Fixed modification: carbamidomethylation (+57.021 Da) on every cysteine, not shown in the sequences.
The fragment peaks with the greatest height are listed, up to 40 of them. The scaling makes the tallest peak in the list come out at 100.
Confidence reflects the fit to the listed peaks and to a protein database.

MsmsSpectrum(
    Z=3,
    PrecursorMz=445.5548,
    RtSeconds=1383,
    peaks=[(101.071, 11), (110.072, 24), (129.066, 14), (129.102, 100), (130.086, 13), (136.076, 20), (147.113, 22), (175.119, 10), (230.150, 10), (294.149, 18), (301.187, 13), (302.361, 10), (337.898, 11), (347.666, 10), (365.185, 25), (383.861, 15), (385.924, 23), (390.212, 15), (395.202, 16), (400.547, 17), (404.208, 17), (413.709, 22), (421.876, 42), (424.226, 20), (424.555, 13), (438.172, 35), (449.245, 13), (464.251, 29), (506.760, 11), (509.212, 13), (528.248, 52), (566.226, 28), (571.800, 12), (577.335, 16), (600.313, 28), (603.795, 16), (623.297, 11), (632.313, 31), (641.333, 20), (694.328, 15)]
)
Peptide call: AGGHDAGKLYAM[Oxidation]K
Confidence: 0.99
Formula: C57H91N17O18S | Calculated mass: 1333.6449 Da | Precursor mass error: -1.7 ppm | Matched intensity: 86% | Taxon: Homo sapiens | Order not shown by the fragments: none
Annotated peaks: a2 at 101.071 | imm H at 110.072 | b2 at 129.066 | y1-H2O at 129.102 | y1-NH3 at 130.086 | imm Y at 136.076 | y1 at 147.113 | y2-CH4SO at 230.150 | y2 at 294.149 | y3-CH4SO at 301.187 | b8²⁺ at 347.666 | y3 at 365.185 | y10³⁺ at 383.861 | b9-H2O²⁺ at 395.202 | b9²⁺ at 404.208 | y12³⁺ at 421.876 | prec-CH4SO³⁺ at 424.226 | b5 at 438.172 | y8²⁺ at 449.245 | y4-CH4SO at 464.251 | y9²⁺ at 506.760 | b6 at 509.212 | y4 at 528.248 | b7 at 566.226 | y11-CH4SO²⁺ at 571.800 | y5-CH4SO at 577.335 | y12-CH4SO²⁺ at 600.313 | y11²⁺ at 603.795 | y12-H2O²⁺ at 623.297 | y12²⁺ at 632.313 | y5 at 641.333 | b8 at 694.328

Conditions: The sample material stems from Homo sapiens. Recorded for this sample: material: cultured breast cancer cells. Proteins were cut into peptides with trypsin. Method used for fragmentation: HCD.